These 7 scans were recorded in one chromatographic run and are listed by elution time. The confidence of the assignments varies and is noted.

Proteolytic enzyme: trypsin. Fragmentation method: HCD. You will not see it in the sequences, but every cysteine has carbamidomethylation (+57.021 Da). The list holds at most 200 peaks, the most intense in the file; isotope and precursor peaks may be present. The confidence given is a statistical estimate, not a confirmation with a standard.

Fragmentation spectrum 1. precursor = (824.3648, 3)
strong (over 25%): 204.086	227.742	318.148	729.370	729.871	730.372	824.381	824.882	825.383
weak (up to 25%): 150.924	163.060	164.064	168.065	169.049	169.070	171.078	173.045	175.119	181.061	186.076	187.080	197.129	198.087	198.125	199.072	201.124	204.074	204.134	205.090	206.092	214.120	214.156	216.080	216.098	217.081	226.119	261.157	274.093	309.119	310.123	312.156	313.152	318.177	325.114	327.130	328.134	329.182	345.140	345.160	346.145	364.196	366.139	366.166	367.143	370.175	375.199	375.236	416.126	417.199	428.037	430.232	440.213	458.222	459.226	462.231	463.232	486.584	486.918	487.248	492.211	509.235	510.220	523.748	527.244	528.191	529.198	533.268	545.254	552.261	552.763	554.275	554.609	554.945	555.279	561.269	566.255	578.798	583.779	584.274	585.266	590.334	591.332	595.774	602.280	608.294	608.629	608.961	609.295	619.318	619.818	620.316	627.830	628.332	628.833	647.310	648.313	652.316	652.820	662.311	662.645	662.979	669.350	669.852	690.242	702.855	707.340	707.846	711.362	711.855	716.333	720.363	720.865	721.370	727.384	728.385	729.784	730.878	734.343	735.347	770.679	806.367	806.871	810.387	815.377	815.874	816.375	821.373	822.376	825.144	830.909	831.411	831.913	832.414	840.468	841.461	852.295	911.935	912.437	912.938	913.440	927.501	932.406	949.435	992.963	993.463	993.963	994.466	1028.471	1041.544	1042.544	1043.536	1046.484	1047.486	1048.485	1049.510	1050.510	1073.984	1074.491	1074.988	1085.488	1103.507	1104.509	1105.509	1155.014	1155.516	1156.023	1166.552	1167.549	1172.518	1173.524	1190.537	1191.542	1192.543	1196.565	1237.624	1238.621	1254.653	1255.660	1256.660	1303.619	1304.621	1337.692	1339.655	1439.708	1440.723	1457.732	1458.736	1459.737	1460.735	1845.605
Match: VN[Glycan:HexNAc2Hex5]NSLHSQISR
Match confidence: good
Runners-up: n/a
Error: +0.8 ppm | Share of listed intensity explained: 49% | Bond coverage: 6 of 10
Assignments: 168.065 [oxonium HexNAc-2H2O] | 169.070 [oxonium HexNAc-2H2O 13C] | 175.119 [y1] | 186.076 [oxonium HexNAc-H2O] | 187.080 [oxonium HexNAc-H2O 13C] | 198.087 [int(SQ-18)] | 201.124 [int(SL)] | 204.086 [oxonium HexNAc] | 205.090 [oxonium HexNAc 13C] | 206.092 [oxonium HexNAc 13C2] | 216.098 [int(SQ)] | 329.182 [int(SQI)] | 364.196 [y6^2] | 366.139 [oxonium HexHexNAc] | 367.143 [oxonium HexHexNAc 13C] | 375.236 [y3] | 528.191 [oxonium Hex2HexNAc] | 529.198 [oxonium Hex2HexNAc 13C] | 554.275 [Y2^3] | 554.609 [Y2^3 13C] | 554.945 [Y2^3 13C2] | 555.279 [Y2^3 13C3] | 608.294 [Y3^3] | 608.629 [Y3^3 13C] | 608.961 [Y3^3 13C2] | 609.295 [Y3^3 13C3] | 627.830 [Y0^2] | 628.332 [Y0^2 13C] | 628.833 [Y0^2 13C2] | 662.311 [Y4^3] | 662.645 [Y4^3 13C] | 662.979 [Y4^3 13C2] | 716.333 [Y5^3] | 727.384 [y6] | 728.385 [y6 13C] | 729.370 [Y1^2] | 729.871 [Y1^2 13C] | 730.372 [Y1^2 13C2] | 730.878 [Y1^2 13C3] | 830.909 [Y2^2] | 831.411 [Y2^2 13C] | 831.913 [Y2^2 13C2] | 832.414 [Y2^2 13C3] | 840.468 [y7] | 911.935 [Y3^2] | 912.437 [Y3^2 13C] | 912.938 [Y3^2 13C2] | 913.440 [Y3^2 13C3] | 927.501 [y8] | 992.963 [Y4^2] | 993.463 [Y4^2 13C] | 993.963 [Y4^2 13C2] | 994.466 [Y4^2 13C3] | 1041.544 [y9] | 1042.544 [y9 13C] | 1073.984 [Y5^2] | 1074.491 [Y5^2 13C] | 1074.988 [Y5^2 13C2] | 1254.653 [Y0] | 1255.660 [Y0 13C] | 1256.660 [Y0 13C2] | 1457.732 [Y1] | 1458.736 [Y1 13C] | 1459.737 [Y1 13C2] | 1460.735 [Y1 13C3]

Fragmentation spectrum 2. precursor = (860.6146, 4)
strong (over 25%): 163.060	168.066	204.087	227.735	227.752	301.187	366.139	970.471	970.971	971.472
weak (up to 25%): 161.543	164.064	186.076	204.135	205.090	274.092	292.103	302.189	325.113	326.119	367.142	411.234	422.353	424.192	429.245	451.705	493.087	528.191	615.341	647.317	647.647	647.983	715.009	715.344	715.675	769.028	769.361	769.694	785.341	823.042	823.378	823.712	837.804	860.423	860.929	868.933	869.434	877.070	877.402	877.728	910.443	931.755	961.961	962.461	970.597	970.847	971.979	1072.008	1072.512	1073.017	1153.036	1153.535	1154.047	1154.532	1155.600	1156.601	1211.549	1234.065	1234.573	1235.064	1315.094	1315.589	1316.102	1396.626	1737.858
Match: TANHSAPSLENSVQPGK, glycosylated (about 1703 Da of glycan, composition uncertain)
Match confidence: good
Runners-up: n/a
Assignments: 168.066 [oxonium HexNAc-2H2O] | 186.076 [oxonium HexNAc-H2O] | 204.087 [oxonium HexNAc] | 204.135 [y2] | 205.090 [oxonium HexNAc 13C] | 301.187 [y3] | 302.189 [y3 13C] | 366.139 [oxonium HexHexNAc] | 367.142 [oxonium HexHexNAc 13C] | 411.234 [y4-18] | 424.192 [b4] | 429.245 [y4] | 528.191 [oxonium Hex2HexNAc] | 615.341 [y6] | 647.317 [Y1^3] | 647.647 [Y1^3 13C] | 647.983 [Y1^3 13C2] | 715.009 [Y2^3] | 715.344 [Y2^3 13C] | 715.675 [Y2^3 13C2] | 769.028 [Y3^3] | 769.361 [Y3^3 13C] | 769.694 [Y3^3 13C2] | 823.042 [Y4^3] | 823.378 [Y4^3 13C] | 823.712 [Y4^3 13C2] | 868.933 [Y0^2] | 869.434 [Y0^2 13C] | 877.070 [Y5^3] | 877.402 [Y5^3 13C] | 970.471 [Y1^2] | 970.971 [Y1^2 13C] | 971.472 [Y1^2 13C2] | 971.979 [Y1^2 13C3] | 1072.008 [Y2^2] | 1072.512 [Y2^2 13C] | 1073.017 [Y2^2 13C2] | 1153.036 [Y3^2] | 1153.535 [Y3^2 13C] | 1154.047 [Y3^2 13C2] | 1155.600 [y11] | 1156.601 [y11 13C] | 1234.065 [Y4^2] | 1234.573 [Y4^2 13C] | 1235.064 [Y4^2 13C2] | 1315.094 [Y5^2] | 1315.589 [Y5^2 13C]

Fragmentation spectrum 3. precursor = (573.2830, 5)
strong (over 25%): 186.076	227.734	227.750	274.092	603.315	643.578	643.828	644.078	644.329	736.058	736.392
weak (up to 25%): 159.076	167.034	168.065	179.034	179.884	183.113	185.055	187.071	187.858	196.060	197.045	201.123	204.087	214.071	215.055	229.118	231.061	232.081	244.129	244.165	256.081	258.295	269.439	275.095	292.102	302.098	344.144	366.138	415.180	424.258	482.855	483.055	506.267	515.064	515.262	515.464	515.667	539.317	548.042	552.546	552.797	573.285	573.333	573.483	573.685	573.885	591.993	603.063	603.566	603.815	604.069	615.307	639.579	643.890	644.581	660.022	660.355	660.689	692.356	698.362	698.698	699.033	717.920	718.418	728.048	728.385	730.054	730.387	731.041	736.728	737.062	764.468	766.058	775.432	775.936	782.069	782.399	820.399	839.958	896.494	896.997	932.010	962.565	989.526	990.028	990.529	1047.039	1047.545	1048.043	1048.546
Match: LDDALEDTDKKPTPKPPTPK and O-linked sugar of composition HexNAc1Hex1NeuAc1 (+656.228 Da), position not fixed by the fragments
Match confidence: good
Runners-up: n/a
Assignments: 159.076 [int(DA-28)] | 168.065 [oxonium HexNAc-2H2O] | 186.076 [oxonium HexNAc-H2O] | 187.071 [int(DA)] | 201.123 [a2] | 204.087 [oxonium HexNAc] | 229.118 [b2] | 231.061 [int(DD)] | 244.129 [int(DK)] | 244.165 [y2] | 274.092 [oxonium NeuAc-H2O] | 275.095 [oxonium NeuAc-H2O 13C] | 292.102 [oxonium NeuAc] | 302.098 [int(DDA)] | 344.144 [b3] | 366.138 [oxonium HexHexNAc] | 415.180 [b4] | 424.258 [y4-18] | 539.317 [y5] | 573.285 [p^5] | 573.483 [p^5 13C] | 573.685 [p^5 13C2] | 573.885 [p^5 13C3] | 603.063 [Y1^4] | 603.315 [Y1^4 13C] | 603.566 [Y1^4 13C2] | 603.815 [Y1^4 13C3] | 660.022 [y18^3] | 660.355 [y18^3 13C] | 660.689 [y18^3 13C2] | 698.362 [y19^3] | 698.698 [y19^3 13C] | 699.033 [y19^3 13C2] | 717.920 [y13^2] | 718.418 [y13^2 13C] | 736.058 [Y0^3] | 736.392 [Y0^3 13C] | 736.728 [Y0^3 13C2] | 737.062 [Y0^3 13C3] | 764.468 [y7] | 775.432 [y14^2] | 775.936 [y14^2 13C] | 839.958 [y15^2] | 896.494 [y16^2] | 896.997 [y16^2 13C] | 932.010 [y17^2] | 962.565 [y9] | 989.526 [y18^2] | 990.028 [y18^2 13C] | 990.529 [y18^2 13C2] | 1047.039 [y19^2] | 1047.545 [y19^2 13C] | 1048.043 [y19^2 13C2] | 1048.546 [y19^2 13C3]

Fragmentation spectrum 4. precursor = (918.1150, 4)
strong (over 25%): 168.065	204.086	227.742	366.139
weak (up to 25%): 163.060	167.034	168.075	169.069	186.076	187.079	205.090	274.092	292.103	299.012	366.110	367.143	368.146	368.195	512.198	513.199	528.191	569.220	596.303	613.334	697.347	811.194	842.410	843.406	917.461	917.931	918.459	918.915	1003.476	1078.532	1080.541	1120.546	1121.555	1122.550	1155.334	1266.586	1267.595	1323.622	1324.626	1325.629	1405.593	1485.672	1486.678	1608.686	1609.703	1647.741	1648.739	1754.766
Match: no peptide assigned

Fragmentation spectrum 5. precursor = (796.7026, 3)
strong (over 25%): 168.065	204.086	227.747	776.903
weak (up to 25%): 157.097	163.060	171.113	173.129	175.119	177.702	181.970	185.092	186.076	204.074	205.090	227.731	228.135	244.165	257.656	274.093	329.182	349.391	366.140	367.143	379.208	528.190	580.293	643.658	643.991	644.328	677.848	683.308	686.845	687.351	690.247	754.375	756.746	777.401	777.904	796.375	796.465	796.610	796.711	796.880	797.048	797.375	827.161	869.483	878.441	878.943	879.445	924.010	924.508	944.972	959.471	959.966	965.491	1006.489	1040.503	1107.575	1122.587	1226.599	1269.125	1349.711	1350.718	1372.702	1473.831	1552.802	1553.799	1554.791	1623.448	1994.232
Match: GVAVTNTSQLGFR carrying about 1038 Da of N-glycan of unsettled composition
Match confidence: good
Runners-up: n/a
Assignments: 157.097 [b2] | 168.065 [oxonium HexNAc-2H2O] | 171.113 [int(VA)] | 175.119 [y1] | 186.076 [oxonium HexNAc-H2O] | 204.086 [oxonium HexNAc] | 205.090 [oxonium HexNAc 13C] | 228.135 [b3] | 329.182 [int(SQL)] | 366.140 [oxonium HexHexNAc] | 367.143 [oxonium HexHexNAc 13C] | 379.208 [y3] | 528.190 [oxonium Hex2HexNAc] | 776.903 [Y1^2] | 777.401 [Y1^2 13C] | 777.904 [Y1^2 13C2] | 878.441 [Y2^2] | 878.943 [Y2^2 13C] | 879.445 [Y2^2 13C2] | 959.471 [Y3^2] | 959.966 [Y3^2 13C] | 1006.489 [y9-17] | 1122.587 [y10] | 1349.711 [Y0] | 1350.718 [Y0 13C] | 1552.802 [Y1] | 1553.799 [Y1 13C] | 1554.791 [Y1 13C2]

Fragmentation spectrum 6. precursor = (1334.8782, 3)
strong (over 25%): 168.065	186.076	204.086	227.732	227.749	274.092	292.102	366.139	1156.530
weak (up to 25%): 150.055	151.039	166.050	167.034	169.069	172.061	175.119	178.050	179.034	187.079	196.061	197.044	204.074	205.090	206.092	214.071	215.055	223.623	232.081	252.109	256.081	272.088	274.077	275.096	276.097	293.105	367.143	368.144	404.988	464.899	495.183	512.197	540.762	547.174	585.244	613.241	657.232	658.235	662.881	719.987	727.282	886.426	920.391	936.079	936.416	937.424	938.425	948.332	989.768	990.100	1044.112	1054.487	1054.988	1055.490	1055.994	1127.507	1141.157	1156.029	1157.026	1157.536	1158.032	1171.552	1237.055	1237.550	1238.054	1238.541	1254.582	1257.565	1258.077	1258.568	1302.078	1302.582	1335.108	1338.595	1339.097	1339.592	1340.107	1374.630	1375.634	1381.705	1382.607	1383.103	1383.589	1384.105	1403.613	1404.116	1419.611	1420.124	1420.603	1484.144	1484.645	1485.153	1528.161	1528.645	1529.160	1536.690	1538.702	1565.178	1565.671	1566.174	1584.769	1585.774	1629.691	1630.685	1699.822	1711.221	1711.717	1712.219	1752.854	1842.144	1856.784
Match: no peptide assigned

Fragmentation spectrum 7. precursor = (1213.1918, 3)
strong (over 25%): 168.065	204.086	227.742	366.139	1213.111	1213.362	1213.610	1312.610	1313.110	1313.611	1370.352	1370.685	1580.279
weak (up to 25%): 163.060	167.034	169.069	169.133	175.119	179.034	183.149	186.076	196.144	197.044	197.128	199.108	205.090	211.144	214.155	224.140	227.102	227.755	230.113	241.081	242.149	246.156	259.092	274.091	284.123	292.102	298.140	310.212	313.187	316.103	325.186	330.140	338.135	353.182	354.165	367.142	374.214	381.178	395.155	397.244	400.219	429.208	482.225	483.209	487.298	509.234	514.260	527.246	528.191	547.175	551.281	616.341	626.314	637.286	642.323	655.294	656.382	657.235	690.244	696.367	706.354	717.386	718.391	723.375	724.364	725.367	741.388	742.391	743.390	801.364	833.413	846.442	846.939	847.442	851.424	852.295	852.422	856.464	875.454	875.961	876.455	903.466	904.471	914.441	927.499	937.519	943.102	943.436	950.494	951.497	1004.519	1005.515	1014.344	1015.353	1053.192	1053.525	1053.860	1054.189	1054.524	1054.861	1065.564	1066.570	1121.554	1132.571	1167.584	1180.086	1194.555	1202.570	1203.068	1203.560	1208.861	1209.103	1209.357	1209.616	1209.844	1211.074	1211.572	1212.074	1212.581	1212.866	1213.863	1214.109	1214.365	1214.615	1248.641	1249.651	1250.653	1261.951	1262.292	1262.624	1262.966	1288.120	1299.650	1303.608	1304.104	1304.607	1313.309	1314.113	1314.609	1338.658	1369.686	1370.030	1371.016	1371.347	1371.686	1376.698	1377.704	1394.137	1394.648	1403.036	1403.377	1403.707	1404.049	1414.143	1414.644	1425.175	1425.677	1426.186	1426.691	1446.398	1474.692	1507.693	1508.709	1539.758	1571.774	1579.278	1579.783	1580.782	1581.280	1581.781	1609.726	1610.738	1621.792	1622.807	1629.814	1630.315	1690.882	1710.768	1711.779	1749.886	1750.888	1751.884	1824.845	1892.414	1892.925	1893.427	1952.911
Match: QLEEATEITCNQTWTELQAR with an N-glycan of about 1216 Da, composition not settled
Match confidence: good
Runners-up: n/a
Assignments: 168.065 [oxonium HexNAc-2H2O] | 169.069 [oxonium HexNAc-2H2O 13C] | 175.119 [y1] | 186.076 [oxonium HexNAc-H2O] | 204.086 [oxonium HexNAc] | 205.090 [oxonium HexNAc 13C] | 214.155 [a2] | 224.140 [b2-18] | 230.113 [int(QT)] | 241.081 [int(EE-18)] | 242.149 [b2] | 246.156 [y2] | 259.092 [int(EE)] | 313.187 [int(LQA)] | 353.182 [b3-18] | 366.139 [oxonium HexHexNAc] | 367.142 [oxonium HexHexNAc 13C] | 374.214 [y3] | 483.209 [b4-17] | 487.298 [y4] | 528.191 [oxonium Hex2HexNAc] | 616.341 [y5] | 655.294 [b6-17] | 717.386 [y6] | 718.391 [y6 13C] | 801.364 [b7] | 903.466 [y7] | 904.471 [y7 13C] | 943.102 [Y2^3] | 943.436 [Y2^3 13C] | 1004.519 [y8] | 1005.515 [y8 13C] | 1132.571 [y9] | 1211.074 [Y0^2] | 1211.572 [Y0^2 13C] | 1212.074 [Y0^2 13C2] | 1212.581 [Y0^2 13C3] | 1312.610 [Y1^2] | 1313.110 [Y1^2 13C] | 1313.611 [Y1^2 13C2] | 1314.113 [Y1^2 13C3] | 1507.693 [y12]